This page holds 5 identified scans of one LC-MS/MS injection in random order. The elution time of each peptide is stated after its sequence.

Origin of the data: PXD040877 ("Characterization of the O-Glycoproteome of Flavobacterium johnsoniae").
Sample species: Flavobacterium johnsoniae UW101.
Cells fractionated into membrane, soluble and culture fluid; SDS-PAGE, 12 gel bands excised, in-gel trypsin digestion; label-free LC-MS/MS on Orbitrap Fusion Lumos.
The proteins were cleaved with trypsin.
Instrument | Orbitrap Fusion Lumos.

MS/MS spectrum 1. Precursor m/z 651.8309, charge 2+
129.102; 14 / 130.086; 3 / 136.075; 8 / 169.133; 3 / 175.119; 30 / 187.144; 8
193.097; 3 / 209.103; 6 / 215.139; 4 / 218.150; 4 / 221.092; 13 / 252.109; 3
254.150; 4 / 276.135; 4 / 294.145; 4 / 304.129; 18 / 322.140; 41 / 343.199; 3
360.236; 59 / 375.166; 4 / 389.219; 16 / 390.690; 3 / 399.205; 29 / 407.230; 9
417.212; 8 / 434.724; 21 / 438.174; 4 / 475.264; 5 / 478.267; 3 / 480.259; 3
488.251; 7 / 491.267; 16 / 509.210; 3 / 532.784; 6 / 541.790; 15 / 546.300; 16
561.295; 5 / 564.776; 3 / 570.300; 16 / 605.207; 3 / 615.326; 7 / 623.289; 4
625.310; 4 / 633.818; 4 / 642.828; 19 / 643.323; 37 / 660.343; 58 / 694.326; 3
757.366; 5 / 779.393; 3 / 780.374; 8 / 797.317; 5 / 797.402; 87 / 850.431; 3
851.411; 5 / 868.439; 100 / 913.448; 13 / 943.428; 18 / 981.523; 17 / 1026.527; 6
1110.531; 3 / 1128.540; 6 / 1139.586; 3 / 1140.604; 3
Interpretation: YGTIAHNADGKR (99%)
Annotated peaks:
868.44: y8
797.40: y7
360.24: y3
660.34: y6
322.14: b3
643.32: b6
175.12: y1
399.21: y7^2
434.72: y8^2
642.83: p-18^2
304.13: b3-18
943.43: b9
981.52: y9
491.27: y9^2
546.30: y5
570.30: y11^2
541.79: y10^2
221.09: b2
136.08: immonium Y
187.14: internal-TI-28
780.37: y7-17
417.21: b4-18
615.33: a6
488.25: b5-18
532.78: y10-18^2
1128.54: b11
209.10: internal-AH
851.41: y8-17
475.26: y4
757.37: b7
561.30: y11-18^2
438.17: internal-HNAD
294.15: a3
215.14: internal-TI
625.31: b6-18
1139.59: y11
850.43: y8-18
779.39: y7-18
390.69: y7-17^2
193.10: a2
564.78: b11^2
1110.53: b11-18
252.11: internal-HN
343.20: internal-GTIA
Retention time: 17.8 min

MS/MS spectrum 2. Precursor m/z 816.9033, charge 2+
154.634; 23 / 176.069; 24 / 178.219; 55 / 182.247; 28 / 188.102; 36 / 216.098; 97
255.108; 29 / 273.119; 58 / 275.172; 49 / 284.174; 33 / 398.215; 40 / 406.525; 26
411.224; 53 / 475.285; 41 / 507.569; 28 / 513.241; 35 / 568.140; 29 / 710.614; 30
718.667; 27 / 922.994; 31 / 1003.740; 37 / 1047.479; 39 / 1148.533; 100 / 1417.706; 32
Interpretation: NTGLVTGSIYNN(deam)NHK (95%)
Annotated peaks:
1148.53: y10
216.10: b2
273.12: b3
398.22: y3
1047.48: y9
188.10: a2
513.24: y4
284.17: y2
1417.71: y13
255.11: b3-18
Retention time: 25.6 min

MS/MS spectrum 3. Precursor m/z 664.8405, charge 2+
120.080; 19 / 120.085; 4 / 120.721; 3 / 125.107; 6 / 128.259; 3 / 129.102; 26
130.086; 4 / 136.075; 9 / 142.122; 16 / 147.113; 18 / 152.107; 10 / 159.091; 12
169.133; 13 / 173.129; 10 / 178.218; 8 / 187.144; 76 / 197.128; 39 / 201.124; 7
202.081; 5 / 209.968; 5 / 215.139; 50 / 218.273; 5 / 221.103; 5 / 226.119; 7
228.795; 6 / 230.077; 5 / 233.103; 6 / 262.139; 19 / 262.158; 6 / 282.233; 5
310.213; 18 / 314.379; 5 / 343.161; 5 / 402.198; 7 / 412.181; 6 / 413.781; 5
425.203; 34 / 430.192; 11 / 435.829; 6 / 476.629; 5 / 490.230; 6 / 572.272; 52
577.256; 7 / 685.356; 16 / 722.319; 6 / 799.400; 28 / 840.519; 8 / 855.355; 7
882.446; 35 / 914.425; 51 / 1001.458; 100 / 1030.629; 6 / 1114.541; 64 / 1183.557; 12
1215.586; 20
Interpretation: LTLSN(deam)NIFYDK (95%)
Annotated peaks:
1001.46: y8
187.14: a2
1114.54: y9
572.27: y4
914.43: y7
215.14: b2
197.13: b2-18
425.20: y3
799.40: y6
129.10: y1-18
1215.59: y10
262.14: y2
120.08: immonium F
310.21: b3-18
147.11: y1
685.36: y5
430.19: internal-LSN(deam)N
173.13: internal-LS-28
136.08: immonium Y
201.12: internal-LS
490.23: internal-N(deam)NIF
343.16: internal-N(deam)NI
230.08: internal-N(deam)N
202.08: internal-N(deam)N-28
130.09: y1-17
Retention time: 38.4 min

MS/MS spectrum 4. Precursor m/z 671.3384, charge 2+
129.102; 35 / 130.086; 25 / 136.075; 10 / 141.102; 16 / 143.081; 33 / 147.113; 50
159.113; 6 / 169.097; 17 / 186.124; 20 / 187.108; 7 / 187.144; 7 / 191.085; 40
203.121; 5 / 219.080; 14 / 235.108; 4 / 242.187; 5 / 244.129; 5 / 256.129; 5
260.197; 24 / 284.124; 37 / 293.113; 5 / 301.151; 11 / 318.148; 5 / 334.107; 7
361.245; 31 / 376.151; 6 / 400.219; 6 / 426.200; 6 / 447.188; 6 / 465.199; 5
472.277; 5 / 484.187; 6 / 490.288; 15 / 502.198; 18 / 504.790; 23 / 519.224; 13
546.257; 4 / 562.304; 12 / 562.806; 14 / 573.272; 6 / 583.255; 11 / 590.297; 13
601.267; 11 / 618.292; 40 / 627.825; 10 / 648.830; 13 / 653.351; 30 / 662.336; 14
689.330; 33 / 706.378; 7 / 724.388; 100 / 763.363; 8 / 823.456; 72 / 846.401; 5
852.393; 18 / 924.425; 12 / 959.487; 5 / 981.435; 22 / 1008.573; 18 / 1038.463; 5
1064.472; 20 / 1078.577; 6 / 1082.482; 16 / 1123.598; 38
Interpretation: SMDK(cam)VAYETLK (90%)
Annotated peaks:
724.39: y6
823.46: y7
147.11: y1
618.29: b5
191.09: a2
1123.60: y9
129.10: y1-18
689.33: b6
361.25: y3
653.35: y5
130.09: y1-17
260.20: y2
504.79: y8^2
981.44: b8
1064.47: b9-18
852.39: b7
502.20: b4-17
1008.57: y8
1082.48: b9
490.29: y4
562.81: y9^2 M+1
662.34: p-18^2
219.08: b2
590.30: a5
519.22: b4
562.30: y9^2
601.27: b5-17
301.15: internal-DK(cam)
136.08: immonium Y
627.83: y10^2
706.38: y6-18
334.11: b3
400.22: internal-DK(cam)V
465.20: internal-AYET
242.19: y2-18
472.28: y4-18
293.11: internal-YE
235.11: internal-AY
Retention time: 25.2 min

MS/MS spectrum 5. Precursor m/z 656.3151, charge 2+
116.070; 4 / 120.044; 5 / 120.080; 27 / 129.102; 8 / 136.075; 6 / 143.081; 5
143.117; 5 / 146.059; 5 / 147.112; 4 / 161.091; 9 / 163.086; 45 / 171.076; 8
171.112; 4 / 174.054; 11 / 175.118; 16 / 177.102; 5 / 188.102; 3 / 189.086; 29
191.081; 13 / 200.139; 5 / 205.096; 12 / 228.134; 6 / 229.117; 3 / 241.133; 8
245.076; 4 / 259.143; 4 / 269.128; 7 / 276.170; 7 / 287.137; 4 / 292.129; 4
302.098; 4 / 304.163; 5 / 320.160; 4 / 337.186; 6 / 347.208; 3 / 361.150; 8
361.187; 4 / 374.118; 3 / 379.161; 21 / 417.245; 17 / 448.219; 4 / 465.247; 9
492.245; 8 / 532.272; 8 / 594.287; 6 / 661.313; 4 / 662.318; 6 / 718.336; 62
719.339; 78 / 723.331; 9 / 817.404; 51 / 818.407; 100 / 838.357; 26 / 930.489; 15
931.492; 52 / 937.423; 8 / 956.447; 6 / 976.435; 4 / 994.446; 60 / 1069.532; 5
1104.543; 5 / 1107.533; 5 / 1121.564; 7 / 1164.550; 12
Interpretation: FGIGVDEEQW(kyn)K (90%)
Annotated peaks:
718.34: b7
994.45: y8
120.08: immonium F
838.36: y6
205.10: b2
1164.55: y10
465.25: y3
723.33: y5
937.42: y7
129.10: y1-18
228.13: internal-GIG
337.19: y2
594.29: y4
177.10: a2
1107.53: y9
147.11: y1
448.22: y3-17
320.16: y2-17
976.44: y8-18
374.12: internal-DEE
Retention time: 34.3 min